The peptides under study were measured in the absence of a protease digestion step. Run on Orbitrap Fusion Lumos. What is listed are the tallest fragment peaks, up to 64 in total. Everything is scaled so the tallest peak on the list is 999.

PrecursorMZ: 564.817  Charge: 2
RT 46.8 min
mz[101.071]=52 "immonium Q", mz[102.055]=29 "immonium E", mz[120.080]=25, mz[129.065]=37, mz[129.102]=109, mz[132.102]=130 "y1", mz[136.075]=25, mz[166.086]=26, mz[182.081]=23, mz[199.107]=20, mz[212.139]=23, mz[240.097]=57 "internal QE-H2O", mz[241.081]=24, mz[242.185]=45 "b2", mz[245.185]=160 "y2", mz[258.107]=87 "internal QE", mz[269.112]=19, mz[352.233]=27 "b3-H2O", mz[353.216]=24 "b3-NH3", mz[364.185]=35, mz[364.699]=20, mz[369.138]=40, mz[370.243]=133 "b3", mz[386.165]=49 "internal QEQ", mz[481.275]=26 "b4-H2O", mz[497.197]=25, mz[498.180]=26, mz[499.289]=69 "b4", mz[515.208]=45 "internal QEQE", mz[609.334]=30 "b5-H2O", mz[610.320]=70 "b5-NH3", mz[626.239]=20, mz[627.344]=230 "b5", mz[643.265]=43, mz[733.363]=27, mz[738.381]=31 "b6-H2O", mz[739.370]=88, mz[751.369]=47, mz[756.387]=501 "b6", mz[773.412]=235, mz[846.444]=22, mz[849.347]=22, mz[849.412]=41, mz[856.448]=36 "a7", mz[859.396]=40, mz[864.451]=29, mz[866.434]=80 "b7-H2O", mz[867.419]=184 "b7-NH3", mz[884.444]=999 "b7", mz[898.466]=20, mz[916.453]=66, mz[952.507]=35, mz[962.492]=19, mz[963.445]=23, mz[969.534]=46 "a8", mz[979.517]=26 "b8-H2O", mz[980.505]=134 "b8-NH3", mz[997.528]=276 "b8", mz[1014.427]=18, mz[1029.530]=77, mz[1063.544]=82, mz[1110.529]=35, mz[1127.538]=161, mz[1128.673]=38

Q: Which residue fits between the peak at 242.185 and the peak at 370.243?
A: The spacing comes out at 128.058. That corresponds to glutamine (Q), residue mass 128.059.

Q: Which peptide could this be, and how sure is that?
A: KLQEQEQLL - high, 99%

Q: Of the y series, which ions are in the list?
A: y1 and y2.

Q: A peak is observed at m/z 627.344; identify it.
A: m/z 627.344: b5, the first 5 residues (KLQEQ), charge 1+.